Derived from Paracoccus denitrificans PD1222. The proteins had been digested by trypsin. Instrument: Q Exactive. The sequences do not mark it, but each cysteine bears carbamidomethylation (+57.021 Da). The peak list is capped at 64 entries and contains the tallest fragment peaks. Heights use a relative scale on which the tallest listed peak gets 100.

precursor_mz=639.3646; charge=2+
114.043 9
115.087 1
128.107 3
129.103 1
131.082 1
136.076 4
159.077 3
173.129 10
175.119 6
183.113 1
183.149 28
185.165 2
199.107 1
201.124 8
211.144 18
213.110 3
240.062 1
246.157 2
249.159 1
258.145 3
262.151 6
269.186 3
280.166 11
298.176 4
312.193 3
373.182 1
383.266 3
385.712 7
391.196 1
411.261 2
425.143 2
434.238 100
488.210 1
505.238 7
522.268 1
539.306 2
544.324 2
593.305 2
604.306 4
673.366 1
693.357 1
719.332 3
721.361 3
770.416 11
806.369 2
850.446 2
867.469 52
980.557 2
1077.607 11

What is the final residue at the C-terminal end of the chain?
It is arginine (R).

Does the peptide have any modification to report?
No, nothing to report.

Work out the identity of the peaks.
175.119 → y1 +R
544.324 → y4 +QQI
673.366 → y5 +E
770.416 → y6 +P
385.712 → y6^2
867.469 → y7 +P
434.238 → y7^2
980.557 → y8 +L
1077.607 → y9 +P
539.306 → y9^2
201.124 → b2 +VT
298.176 → b3 +P
411.261 → b4 +L
850.446 → y7-17
183.113 → b2-18
280.166 → b3-18
173.129 → a2
383.266 → a4
183.149 → PL-28 internal
199.107 → TP internal
211.144 → PL internal
312.193 → TPL internal
693.357 → PPEQQI internal

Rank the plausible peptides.
VTPLPPEQQIR, 0.99

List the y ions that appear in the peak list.
y1, y4, y5, y6, y7, y8 and y9.

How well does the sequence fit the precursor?
The m/z should be 639.3642 in theory, so the error is +0.6 ppm.

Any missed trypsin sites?
None present.